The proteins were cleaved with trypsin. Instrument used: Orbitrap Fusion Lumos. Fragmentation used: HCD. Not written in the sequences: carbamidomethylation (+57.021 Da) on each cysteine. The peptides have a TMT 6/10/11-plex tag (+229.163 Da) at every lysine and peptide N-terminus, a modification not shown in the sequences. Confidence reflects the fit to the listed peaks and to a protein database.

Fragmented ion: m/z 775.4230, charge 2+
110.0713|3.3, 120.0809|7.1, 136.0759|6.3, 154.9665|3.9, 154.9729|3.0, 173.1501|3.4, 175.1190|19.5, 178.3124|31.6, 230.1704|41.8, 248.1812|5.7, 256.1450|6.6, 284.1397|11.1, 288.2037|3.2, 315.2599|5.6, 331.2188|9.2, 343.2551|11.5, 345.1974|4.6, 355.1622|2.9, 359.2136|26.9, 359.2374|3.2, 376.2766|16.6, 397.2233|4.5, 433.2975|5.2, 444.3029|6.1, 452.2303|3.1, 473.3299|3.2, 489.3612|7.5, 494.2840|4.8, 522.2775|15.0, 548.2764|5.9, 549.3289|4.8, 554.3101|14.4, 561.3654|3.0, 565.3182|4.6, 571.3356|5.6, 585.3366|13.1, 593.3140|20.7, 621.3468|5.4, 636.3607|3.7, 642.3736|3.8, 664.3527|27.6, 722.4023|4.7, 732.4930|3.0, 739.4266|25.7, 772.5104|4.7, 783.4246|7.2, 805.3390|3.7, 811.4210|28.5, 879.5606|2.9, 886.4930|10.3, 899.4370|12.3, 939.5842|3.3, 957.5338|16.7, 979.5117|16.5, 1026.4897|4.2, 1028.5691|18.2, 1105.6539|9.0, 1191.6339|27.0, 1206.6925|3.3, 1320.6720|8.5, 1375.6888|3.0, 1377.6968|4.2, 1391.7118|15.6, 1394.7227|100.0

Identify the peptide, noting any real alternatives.
* EYAAFPAPWLR (0.99)

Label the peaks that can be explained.
imm(F): 120.0809
imm(Y): 136.0759
y1: 175.1190
tag ion: 230.1704
internal PW-CO: 256.1450
internal PW: 284.1397
y2: 288.2037
a1: 331.2188
b1: 359.2136
internal PWL: 397.2233
internal PAPW: 452.2303
a2: 494.2840
b2: 522.2775
y4-NH3: 554.3101
a3: 565.3182
y4: 571.3356
b3: 593.3140
a4: 636.3607
y5: 642.3736
b4: 664.3527
y6-NH3: 722.4023
y6: 739.4266
a5: 783.4246
b5: 811.4210
y7: 886.4930
y8: 957.5338
b7: 979.5117
y9: 1028.5691
y10: 1191.6339

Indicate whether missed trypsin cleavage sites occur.
None were missed.

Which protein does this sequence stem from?
Glycine dehydrogenase (decarboxylating) 1, mitochondrial (GLDP1, Q94B78), residues 990 to 1000; the same sequence is also encoded elsewhere (other genes: 7).

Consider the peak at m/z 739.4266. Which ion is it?
The peak at m/z 739.4266 is y6: the last 6 residues (PAPWLR), charge 1+.

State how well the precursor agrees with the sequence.
By calculation the m/z is 775.4219, which means an error of +1.5 ppm.